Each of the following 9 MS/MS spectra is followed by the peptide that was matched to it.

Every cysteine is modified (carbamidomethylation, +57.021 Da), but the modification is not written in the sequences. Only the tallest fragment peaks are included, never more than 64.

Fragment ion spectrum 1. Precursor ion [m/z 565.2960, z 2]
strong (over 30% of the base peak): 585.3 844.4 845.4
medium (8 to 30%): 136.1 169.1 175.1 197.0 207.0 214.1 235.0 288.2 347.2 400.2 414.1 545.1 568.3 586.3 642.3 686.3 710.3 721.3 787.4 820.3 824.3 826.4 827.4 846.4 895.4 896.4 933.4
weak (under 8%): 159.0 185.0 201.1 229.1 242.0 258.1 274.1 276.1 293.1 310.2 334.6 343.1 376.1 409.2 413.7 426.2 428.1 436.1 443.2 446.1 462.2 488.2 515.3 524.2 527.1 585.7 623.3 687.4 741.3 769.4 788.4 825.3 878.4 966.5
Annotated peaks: 175.1 [y1 +R], 288.2 [y2 +L], 488.2 [y4 +AE], 585.3 [y5 +P], 293.1 [y5²⁺], 686.3 [y6 +T], 787.4 [y7 +T], 844.4 [y8 +G], 343.1 [b4], 545.1 [b6 +TT], 642.3 [b7 +P], 400.2 [y3-NH3], 568.3 [y5-NH3], 769.4 [y7-H2O], 826.4 [y8-H2O], 426.2 [b5-H2O], 824.3 [b9-H2O], 258.1 [a3], 687.4 [y6 isotope], 788.4 [y7 isotope], 825.3 [b9-H2O isotope], 845.4 [y8 isotope]
Best candidate: GDIGTTPAELR (99%)
Calculated mass: 1128.5775 Da; Protein match: RP ribonucleotide reductase-like (Tery_0428, Q119D6); Position in protein: 3-13; Residues whose order the peaks leave open: G1-I3, A8-E9

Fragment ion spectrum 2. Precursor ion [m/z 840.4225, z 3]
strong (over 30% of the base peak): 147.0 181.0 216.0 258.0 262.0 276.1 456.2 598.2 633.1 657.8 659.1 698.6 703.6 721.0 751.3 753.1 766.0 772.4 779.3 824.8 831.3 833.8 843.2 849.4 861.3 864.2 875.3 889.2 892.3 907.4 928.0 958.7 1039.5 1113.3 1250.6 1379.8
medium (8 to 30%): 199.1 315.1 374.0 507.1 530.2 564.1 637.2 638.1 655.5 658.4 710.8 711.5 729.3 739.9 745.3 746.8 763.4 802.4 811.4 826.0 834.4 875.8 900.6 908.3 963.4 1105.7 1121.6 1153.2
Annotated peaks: 147.0 [y1 +K], 276.1 [y2 +E], 698.6 [y6], 657.8 [y11²⁺], 779.3 [y13²⁺ +LE], 843.2 [y14²⁺ +Q], 907.4 [y15²⁺ +E], 216.0 [b2 +SQ], 963.4 [b8], 833.8 [b14²⁺], 199.1 [b2-NH3]
Best candidate: SQNM[Oxidation]TQEQLEEM[Oxidation]AIRPVLLEK (90%)
Calculated mass: 2518.2407 Da; Protein match: peptidylprolyl isomerase (Tery_1353, Q116A8); Position in protein: 75-95; Residues whose order the peaks leave open: S1-Q2, N3-Q6, L9-E10, E11-I14, P16-L19

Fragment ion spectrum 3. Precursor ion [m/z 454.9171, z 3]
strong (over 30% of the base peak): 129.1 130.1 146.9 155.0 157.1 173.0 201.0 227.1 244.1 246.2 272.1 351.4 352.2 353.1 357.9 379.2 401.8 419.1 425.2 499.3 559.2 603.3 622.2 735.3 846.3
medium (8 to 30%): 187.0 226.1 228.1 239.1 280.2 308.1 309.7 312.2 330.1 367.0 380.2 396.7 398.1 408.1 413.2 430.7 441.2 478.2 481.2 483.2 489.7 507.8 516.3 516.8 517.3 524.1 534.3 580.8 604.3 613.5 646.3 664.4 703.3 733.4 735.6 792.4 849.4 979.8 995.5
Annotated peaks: 146.9 [y1 +K], 244.1 [y2 +P], 622.2 [y6], 792.4 [y8 +AV], 396.7 [y8²⁺], 849.4 [y9 +G], 425.2 [y9²⁺], 489.7 [y10²⁺ +E], 226.1 [y2-H2O], 367.0 [b4-H2O], 430.7 [b9-H2O²⁺], 157.1 [a2]
Best candidate: LAEAEGAVHGIAPK (90%)
Calculated mass: 1361.7303 Da; Protein match: Putative nickel insertion protein (Tery_0652, Q118I3); Position in protein: 135-148; Residues whose order the peaks leave open: L1-A4, A7-V8, H9-A12

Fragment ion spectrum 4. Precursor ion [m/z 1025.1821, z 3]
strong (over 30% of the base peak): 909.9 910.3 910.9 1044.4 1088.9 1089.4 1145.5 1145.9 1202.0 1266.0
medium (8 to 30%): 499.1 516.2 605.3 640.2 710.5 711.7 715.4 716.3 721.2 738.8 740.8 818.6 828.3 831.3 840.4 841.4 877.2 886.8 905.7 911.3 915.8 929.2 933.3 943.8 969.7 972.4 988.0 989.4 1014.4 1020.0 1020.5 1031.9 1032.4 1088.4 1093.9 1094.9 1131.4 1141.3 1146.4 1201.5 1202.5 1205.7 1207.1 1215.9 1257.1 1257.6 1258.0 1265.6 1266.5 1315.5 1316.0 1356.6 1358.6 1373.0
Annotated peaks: 605.3 [y5], 910.3 [y15²⁺], 1088.9 [y18²⁺ +NKD], 1145.5 [y19²⁺ +I], 1202.0 [y20²⁺ +I], 1266.0 [y21²⁺ +Q], 1315.5 [y22²⁺ +V]
Best candidate: IGCNVQIINKDNVEEAQREEEGFIIR (90%)
Calculated mass: 3072.5298 Da; Protein match: Glucose-1-phosphate adenylyltransferase (Tery_4395, Q10WJ1); Position in protein: 385-410; Residues whose order the peaks leave open: I1-N4, N9-D11, N12-E21, G22-R26

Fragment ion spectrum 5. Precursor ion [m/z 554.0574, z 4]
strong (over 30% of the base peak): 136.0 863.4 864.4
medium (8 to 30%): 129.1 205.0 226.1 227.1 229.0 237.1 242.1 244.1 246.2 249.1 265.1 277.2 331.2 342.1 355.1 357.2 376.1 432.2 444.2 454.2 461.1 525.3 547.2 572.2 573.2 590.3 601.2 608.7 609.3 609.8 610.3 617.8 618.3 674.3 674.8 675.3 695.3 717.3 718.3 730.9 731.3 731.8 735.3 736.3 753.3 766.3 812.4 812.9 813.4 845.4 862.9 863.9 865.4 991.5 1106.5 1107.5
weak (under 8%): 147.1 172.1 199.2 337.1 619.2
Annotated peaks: 147.1 [y1 +K], 246.2 [y2 +V], 454.2 [y4 +HA], 525.3 [y5 +A], 695.3 [y7 +GL], 766.3 [y8 +A], 863.4 [y9 +P], 432.2 [y9²⁺], 991.5 [y10 +K], 1106.5 [y11 +D], 618.3 [y12²⁺ +Q], 674.8 [y13²⁺ +L], 731.3 [y14²⁺ +I], 812.9 [y15²⁺ +Y], 862.9 [y16²⁺ +T], 205.0 [b2 +FG], 376.1 [b4 +GN], 590.3 [b6 +IT], 753.3 [b7 +Y], 229.0 [y2-NH3], 244.1 [b3-H2O], 572.2 [b6-H2O], 573.2 [b6-NH3], 735.3 [b7-H2O], 736.3 [b7-NH3], 461.1 [a5], 845.4 [y9-H2O or b16²⁺], 136.0 [imm(Y)]
Best candidate: FGGNITYILQDKPAGLAHAVK (99%)
Calculated mass: 2212.2004 Da; Protein match: Glucose-1-phosphate thymidyltransferase (Tery_1537, Q115K6); Position in protein: 71-91; Residues whose order the peaks leave open: F1-G2, G3-N4, G15-L16, H18-A19

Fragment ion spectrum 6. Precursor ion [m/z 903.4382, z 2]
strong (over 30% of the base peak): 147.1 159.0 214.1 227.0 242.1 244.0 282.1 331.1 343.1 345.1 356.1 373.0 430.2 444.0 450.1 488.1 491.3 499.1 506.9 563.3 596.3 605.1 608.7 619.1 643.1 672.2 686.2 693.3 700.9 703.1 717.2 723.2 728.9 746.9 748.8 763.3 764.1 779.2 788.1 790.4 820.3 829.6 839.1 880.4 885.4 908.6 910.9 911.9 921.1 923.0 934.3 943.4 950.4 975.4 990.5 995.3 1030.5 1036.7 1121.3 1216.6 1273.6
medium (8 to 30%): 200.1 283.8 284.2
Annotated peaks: 147.1 [y1 +K], 244.0 [y2 +P], 331.1 [y3 +S], 430.2 [y4 +V], 763.3 [y7 +GLY], 820.3 [y8 +G], 990.5 [y10 +GL], 1216.6 [y12 +PE], 608.7 [y12²⁺], 1273.6 [y13 +G], 373.0 [b2 +WW], 345.1 [a2]
Best candidate: WWCGPEGLGGLYVSPK (99%)
Calculated mass: 1804.8607 Da; Protein match: Aminotransferase, class V (Tery_0185, Q119Z8); Position in protein: 224-239; Residues whose order the peaks leave open: P5-E6, G7-L8, G10-Y12

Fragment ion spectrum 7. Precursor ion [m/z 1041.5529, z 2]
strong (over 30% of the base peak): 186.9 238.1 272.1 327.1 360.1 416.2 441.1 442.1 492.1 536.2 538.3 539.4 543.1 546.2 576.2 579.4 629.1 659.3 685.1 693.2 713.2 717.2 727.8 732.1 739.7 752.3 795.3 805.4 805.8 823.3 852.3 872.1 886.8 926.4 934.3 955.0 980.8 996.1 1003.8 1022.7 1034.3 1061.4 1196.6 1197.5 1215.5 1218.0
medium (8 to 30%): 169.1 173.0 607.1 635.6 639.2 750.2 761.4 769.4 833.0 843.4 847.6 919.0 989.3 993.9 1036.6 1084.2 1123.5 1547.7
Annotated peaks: 360.1 [y4], 546.2 [y5 +W], 659.3 [y6 +L], 843.4 [y8 +AL], 1196.6 [y11 +PQQ], 442.1 [b5-H2O]
Best candidate: ESGVSINAQPQQALLWGVGK (90%)
Calculated mass: 2081.0906 Da; Protein match: Beta-ketoacyl synthase (Tery_3821, Q10Y09); Position in protein: 1412-1431; Residues whose order the peaks leave open: E1-Q9, P10-Q12, A13-L14, G17-K20

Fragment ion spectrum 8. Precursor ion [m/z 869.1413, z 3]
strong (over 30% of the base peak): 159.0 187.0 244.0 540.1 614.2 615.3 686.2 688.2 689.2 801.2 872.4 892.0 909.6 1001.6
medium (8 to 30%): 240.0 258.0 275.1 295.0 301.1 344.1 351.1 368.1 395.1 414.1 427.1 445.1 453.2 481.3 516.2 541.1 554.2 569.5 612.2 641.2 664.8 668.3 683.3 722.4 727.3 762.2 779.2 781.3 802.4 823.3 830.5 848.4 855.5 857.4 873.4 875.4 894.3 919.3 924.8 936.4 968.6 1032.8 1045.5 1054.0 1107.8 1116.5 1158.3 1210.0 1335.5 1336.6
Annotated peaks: 275.1 [y2 +QK], 614.2 [y5 +PEI], 727.3 [y6 +L], 1335.5 [y11], 668.3 [y11²⁺], 1054.0 [y18²⁺], 1210.0 [y22²⁺], 187.0 [b2 +SV], 244.0 [b3 +G], 686.2 [b14²⁺], 875.4 [b17²⁺ +HQI], 258.0 [y2-NH3], 368.1 [b5-H2O], 481.3 [b6-H2O], 159.0 [a2], 615.3 [y5 isotope], 1336.6 [y11 isotope]
Best candidate: SVGAAITIDDLTITHQIELPEIQK (90%)
Calculated mass: 2604.4010 Da; Protein match: DGQHR domain-containing protein (Tery_1933, Q113Y6); Position in protein: 213-236; Residues whose order the peaks leave open: S1-V2, A4-I6, T7-I13, H15-I17, P20-I22, Q23-K24

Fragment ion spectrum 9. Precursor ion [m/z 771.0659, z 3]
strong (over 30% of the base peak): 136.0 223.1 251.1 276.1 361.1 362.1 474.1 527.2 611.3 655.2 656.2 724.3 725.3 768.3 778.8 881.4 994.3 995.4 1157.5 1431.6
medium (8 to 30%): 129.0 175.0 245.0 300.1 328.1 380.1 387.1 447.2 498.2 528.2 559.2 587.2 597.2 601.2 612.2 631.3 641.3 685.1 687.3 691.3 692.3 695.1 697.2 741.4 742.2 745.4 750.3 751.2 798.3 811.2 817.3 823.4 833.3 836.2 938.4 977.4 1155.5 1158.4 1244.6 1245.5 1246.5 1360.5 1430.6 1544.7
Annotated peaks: 175.0 [y1 +R], 361.1 [y3 +GE], 474.1 [y4 +L], 611.3 [y5 +H], 724.3 [y6 +I], 823.4 [y7 +V], 994.3 [y9 +GN], 1157.5 [y10 +Y], 1244.6 [y11 +S], 1430.6 [y13 +AD], 251.1 [b2 +HI], 380.1 [b3 +E], 527.2 [b4 +F], 655.2 [b5 +Q], 328.1 [b5²⁺], 768.3 [b6 +I], 881.4 [b7 +L], 977.4 [y9-NH3], 362.1 [b3-H2O], 750.3 [b6-H2O], 995.4 [b18-H2O²⁺], 223.1 [a2], 136.0 [imm(Y)], 612.2 [y5 isotope], 656.2 [b5 isotope], 725.3 [y6 isotope], 1158.4 [y10 isotope], 1245.5 [y11 isotope]
Best candidate: HIEFQILADSYGNVIHLGER (99%)
Calculated mass: 2310.1757 Da; Protein match: Biotin carboxylase (Tery_3707, Q10YA8); Position in protein: 209-228; Residues whose order the peaks leave open: H1-I2, A8-D9, G12-N13, G18-E19

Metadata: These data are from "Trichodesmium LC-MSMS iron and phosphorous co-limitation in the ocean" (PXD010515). Species of origin: Trichodesmium erythraeum IMS101. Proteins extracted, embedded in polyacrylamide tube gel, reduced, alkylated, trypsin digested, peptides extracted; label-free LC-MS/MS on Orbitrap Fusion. Sample details: strain: IMS101. The proteins underwent trypsin digestion. Instrument = Orbitrap Fusion. Fragment tolerance: 0.5 m/z.